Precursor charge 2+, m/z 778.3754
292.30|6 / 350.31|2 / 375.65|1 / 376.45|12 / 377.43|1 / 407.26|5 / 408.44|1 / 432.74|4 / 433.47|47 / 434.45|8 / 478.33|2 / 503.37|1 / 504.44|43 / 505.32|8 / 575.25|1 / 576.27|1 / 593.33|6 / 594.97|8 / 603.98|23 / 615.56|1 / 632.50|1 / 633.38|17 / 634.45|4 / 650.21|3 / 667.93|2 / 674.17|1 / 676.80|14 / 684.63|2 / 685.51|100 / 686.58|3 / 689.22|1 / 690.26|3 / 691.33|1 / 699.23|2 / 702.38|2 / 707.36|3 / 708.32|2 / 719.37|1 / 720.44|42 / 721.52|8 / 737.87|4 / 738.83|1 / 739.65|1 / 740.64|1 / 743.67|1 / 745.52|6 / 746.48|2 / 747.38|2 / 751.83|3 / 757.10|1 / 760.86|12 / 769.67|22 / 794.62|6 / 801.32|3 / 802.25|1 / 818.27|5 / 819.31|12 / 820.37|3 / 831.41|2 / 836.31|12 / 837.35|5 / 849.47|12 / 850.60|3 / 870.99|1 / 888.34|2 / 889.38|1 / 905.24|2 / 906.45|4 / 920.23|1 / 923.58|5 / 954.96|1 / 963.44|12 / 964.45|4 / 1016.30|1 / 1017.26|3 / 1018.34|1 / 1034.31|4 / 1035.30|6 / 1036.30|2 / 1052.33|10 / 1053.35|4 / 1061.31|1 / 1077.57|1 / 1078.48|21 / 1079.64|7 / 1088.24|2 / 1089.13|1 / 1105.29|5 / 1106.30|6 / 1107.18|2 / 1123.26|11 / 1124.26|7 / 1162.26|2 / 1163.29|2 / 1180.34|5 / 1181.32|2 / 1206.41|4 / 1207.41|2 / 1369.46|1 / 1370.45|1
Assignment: SVYQDNESEAGK[+229.1629], confident, 99%
Matched intensity: 78%
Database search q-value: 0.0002
Protein's organism: Mus musculus
Neutral mass: 1554.736 Da
Peak identities:
  350.31 b3
  376.45 y1
  377.43 y1 iso1
  433.47 y2
  434.45 y2 iso1
  478.33 b4
  504.44 y3
  505.32 y3 iso1
  593.33 b5
  603.98 y9 2+
  633.38 y4
  634.45 y4 iso1
  685.51 y10 2+
  690.26 b6-NH3
  691.33 b6-NH3 iso1
  702.38 y5-H2O
  707.36 b6
  708.32 b6 iso1
  720.44 y5
  721.52 y5 iso1
  769.67 parent-H2O 2+
  818.27 b7-H2O
  819.31 b7-NH3
  820.37 b7-NH3 iso1
  831.41 y6-H2O
  836.31 b7
  837.35 b7 iso1
  849.47 y6
  850.60 y6 iso1
  906.45 b8-NH3
  923.58 b8
  963.44 y7
  964.45 y7 iso1
  1034.31 b9-H2O
  1035.30 b9-NH3
  1036.30 b9-NH3 iso1
  1052.33 b9
  1053.35 b9 iso1
  1078.48 y8
  1079.64 y8 iso1
  1106.30 b10-NH3
  1107.18 b10-NH3 iso1
  1123.26 b10
  1124.26 b10 iso1
  1180.34 b11
  1181.32 b11 iso1

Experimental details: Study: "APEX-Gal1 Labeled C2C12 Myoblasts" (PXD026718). Organism(s): Mus musculus. Recorded for this sample: strain: C2C12; material: myoblast cells; treatment: APEX-galectin-1 proximity labeling; extract: streptavidin enrichment of biotinylated proteins. The digest was prepared with trypsin. Spectra were acquired by CID fragmentation; the instrument was Orbitrap Fusion. Expect fragment mass errors of up to 0.5 m/z.